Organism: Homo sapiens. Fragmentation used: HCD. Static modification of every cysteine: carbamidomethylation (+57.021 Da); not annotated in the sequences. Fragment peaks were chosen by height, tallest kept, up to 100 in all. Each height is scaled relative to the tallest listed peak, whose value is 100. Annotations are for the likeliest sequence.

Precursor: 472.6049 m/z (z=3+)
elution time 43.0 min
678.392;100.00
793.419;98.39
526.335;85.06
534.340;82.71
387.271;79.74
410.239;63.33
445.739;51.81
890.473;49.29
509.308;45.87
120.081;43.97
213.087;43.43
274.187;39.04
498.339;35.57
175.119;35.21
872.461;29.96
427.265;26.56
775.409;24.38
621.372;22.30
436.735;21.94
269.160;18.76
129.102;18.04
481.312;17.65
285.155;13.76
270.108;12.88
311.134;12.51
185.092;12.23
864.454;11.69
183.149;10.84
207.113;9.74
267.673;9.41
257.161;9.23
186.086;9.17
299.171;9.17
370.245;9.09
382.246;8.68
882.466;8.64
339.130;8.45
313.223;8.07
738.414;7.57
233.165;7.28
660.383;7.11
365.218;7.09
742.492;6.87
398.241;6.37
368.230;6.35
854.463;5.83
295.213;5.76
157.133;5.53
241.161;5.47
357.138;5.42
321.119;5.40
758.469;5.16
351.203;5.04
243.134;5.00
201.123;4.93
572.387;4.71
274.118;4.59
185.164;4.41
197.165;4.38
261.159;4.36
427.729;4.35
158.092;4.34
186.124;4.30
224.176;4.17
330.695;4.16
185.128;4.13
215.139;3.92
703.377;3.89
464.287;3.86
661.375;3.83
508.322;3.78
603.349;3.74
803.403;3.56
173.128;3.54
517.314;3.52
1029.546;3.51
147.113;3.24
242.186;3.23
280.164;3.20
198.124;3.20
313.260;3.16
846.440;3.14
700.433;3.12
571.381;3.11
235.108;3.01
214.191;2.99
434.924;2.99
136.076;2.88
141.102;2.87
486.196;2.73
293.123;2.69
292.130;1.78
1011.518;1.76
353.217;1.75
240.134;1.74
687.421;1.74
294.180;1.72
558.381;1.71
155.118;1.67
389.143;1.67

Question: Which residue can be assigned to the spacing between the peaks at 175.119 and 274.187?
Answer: gap=99.068; residue=valine (V); residue mass=99.068

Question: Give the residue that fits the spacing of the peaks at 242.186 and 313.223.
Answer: Gap 71.037: alanine (A), residue mass 71.037.

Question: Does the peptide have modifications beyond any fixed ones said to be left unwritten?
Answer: No, none to report.

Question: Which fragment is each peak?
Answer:
* 175.119 = y1
* 274.187 = y2
* 387.271 = y3
* 534.340 = y4
* 267.673 = y4²⁺
* 621.372 = y5
* 678.392 = y6
* 793.419 = y7
* 890.473 = y8
* 445.739 = y8²⁺
* 242.186 = b2
* 313.223 = b3
* 427.265 = b4
* 526.335 = b5
* 738.414 = b7
* 882.466 = b9
* 158.092 = y1-NH3
* 257.161 = y2-NH3
* 370.245 = y3-NH3
* 517.314 = y4-NH3
* 660.383 = y6-H2O
* 330.695 = y6-H2O²⁺
* 775.409 = y7-H2O
* 872.461 = y8-H2O
* 436.735 = y8-H2O²⁺
* 224.176 = b2-H2O
* 295.213 = b3-H2O
* 410.239 = b4-NH3
* 508.322 = b5-H2O
* 509.308 = b5-NH3
* 864.454 = b9-H2O
* 1011.518 = b10-H2O
* 214.191 = a2
* 498.339 = a5
* 157.133 = int(LA-CO)
* 185.092 = int(PD-CO)
* 185.128 = int(LA)
* 186.086 = int(AN)
* 207.113 = int(SF-CO)
* 213.087 = int(PD)
* 233.165 = int(FL-CO)
* 235.108 = int(SF)
* 261.159 = int(FL)
* 270.108 = int(PDG)
* 274.118 = int(GSF-H2O)
* 285.155 = int(ANV)
* 292.130 = int(GSF)
* 299.171 = int(LAN)
* 357.138 = int(PDGS)
* 398.241 = int(LANV)
* 120.081 = imm(F)

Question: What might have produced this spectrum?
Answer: {"KLANVPDGSFLVR": "99%"}

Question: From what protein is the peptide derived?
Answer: Suppressor of cytokine signaling 6 (SOCS6, O14544), residues 397 to 409.

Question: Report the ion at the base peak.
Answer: The ion y6 accounts for m/z 678.392: the last 6 residues (GSFLVR), charge 1+.

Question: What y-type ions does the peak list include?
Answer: y1, y2, y3, y4, y5, y6, y7 and y8.

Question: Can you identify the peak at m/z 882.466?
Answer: m/z 882.466 = b9; the first 9 residues (KLANVPDGS), charge 1+.